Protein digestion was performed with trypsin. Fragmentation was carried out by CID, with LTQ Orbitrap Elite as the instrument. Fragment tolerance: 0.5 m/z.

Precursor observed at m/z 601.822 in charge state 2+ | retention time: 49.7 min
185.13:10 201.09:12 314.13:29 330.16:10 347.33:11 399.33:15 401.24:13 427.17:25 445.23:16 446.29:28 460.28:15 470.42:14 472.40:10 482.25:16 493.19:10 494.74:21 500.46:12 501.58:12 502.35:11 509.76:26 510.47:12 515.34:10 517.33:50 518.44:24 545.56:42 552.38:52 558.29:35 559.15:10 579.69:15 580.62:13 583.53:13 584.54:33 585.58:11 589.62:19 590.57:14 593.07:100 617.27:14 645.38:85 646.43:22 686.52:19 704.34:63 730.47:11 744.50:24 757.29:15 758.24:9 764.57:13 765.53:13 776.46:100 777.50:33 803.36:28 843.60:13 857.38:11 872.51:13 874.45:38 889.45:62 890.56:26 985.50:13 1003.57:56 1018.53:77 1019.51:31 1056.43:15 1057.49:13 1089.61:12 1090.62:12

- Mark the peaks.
  446.29 y4
517.33 y5
645.38 y6
776.46 y7
889.45 y8
445.23 y8^2
1018.53 y9
509.76 y9^2
1089.61 y10
545.56 y10^2
185.13 b2
314.13 b3
427.17 b4
558.29 b5
757.29 b7
985.50 b9
1056.43 b10
201.09 y2-17
399.33 a4
872.51 b8 or y8-17
593.07 precursor-18^2
559.15 b5+i
646.43 y6+i
758.24 b7+i
777.50 y7+i
890.56 y8+i
1019.51 y9+i

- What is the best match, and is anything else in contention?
  IAELMQADLAK (fairly confident, 90%)

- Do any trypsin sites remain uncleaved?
  No, none.

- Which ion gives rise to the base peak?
  Assignment for m/z 776.46: y7, i.e. the last 7 residues (MQADLAK), charge 1+.

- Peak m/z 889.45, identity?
  The m/z 889.45 peak is y8, meaning the last 8 residues (LMQADLAK), charge 1+.

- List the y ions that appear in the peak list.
  y4, y5, y6, y7, y8, y9 and y10.